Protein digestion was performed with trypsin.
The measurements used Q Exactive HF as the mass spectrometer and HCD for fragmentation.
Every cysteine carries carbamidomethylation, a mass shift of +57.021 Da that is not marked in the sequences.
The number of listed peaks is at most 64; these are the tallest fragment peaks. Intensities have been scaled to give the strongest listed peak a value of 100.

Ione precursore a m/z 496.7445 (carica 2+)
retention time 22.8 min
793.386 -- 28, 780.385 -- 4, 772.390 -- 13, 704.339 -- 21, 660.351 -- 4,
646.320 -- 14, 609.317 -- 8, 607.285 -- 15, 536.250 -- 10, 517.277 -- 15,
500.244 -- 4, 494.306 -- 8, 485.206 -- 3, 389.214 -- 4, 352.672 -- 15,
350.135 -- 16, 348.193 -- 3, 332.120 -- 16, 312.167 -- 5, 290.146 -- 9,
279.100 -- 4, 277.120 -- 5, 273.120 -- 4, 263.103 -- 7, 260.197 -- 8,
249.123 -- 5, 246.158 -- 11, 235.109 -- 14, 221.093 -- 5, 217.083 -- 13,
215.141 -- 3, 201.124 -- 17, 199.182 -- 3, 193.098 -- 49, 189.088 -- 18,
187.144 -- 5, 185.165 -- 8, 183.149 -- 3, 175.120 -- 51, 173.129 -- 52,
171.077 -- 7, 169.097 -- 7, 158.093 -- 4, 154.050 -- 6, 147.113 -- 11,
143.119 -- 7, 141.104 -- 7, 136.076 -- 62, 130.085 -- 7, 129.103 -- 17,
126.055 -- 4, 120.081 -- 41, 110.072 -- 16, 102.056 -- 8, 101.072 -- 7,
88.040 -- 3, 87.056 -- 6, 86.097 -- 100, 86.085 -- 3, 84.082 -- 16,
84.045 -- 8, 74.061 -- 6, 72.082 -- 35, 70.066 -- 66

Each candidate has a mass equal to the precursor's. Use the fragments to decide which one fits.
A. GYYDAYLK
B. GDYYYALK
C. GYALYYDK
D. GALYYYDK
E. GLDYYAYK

The answer is GYYDAYLK, option A. Count the b and y ions that match: 6 for A, 3 for B, 3 for C, 1 for D and 1 for E.

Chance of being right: 98%
Fragment annotation:
84.082  imm(K-NH3)
86.097  imm(L/I)
88.040  imm(D)
129.103  y1-H2O
130.085  y1-NH3
136.076  imm(Y)
147.113  y1
193.098  a2
221.093  b2
260.197  y2
350.135  YDA internal
494.306  y4
609.317  y5
772.390  y6
Probably co-isolated: SLFEQVDR [z=2] - y1 175.120, b2 201.124, y2 290.146, b3 348.193, y3 389.214, y4 517.277, y5 646.320, y6 793.386